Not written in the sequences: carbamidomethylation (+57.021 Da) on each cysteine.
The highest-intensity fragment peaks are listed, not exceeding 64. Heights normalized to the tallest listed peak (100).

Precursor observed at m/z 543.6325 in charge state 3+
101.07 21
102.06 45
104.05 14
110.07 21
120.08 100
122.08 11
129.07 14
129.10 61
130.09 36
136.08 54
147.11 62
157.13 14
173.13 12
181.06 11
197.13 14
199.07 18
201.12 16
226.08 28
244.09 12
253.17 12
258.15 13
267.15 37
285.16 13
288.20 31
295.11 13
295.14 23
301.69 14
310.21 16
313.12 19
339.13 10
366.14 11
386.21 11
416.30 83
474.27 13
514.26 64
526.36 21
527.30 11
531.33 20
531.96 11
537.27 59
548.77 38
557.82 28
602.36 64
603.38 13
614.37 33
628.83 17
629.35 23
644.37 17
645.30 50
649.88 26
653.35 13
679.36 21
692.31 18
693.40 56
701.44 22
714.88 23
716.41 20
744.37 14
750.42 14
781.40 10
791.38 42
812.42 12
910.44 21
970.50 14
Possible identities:
  ENSALRQEVADLRK [99%]
Modified residues: none | Chemical formula: C67H117N23O24 | Calculated monoisotopic mass: 1627.8642 Da | Error: +7.0 ppm | Cleavages seen: 10 of 13 | Protein match: Hepatic leukemia factor (HLF, Q16534) | Position in protein: 263-276 | Observed mass: 1627.876 Da | Order not fixed by the main ion series: R6-E8, L12-R13
Peak labels:
- 101.07: immonium Q
- 102.06: a1
- 129.10: y1-H2O
- 130.09: y1-NH3
- 147.11: y1
- 226.08: b2-H2O
- 244.09: b2
- 301.69: y5++
- 313.12: b3-H2O
- 416.30: y3
- 514.26: b9++
- 527.30: int. LRQE
- 531.33: y4
- 557.82: y9++
- 602.36: y5
- 614.37: y10++
- 649.88: y11++
- 693.40: y12++
- 701.44: y6
- 750.42: y13++
- 781.40: b7-H2O
- 910.44: b8-H2O

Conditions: The sample originates from Homo sapiens. Sample details: method: Q Exactive, LC-MS/MS. Protein digestion was performed with trypsin. The technique used to fragment the peptides was HCD.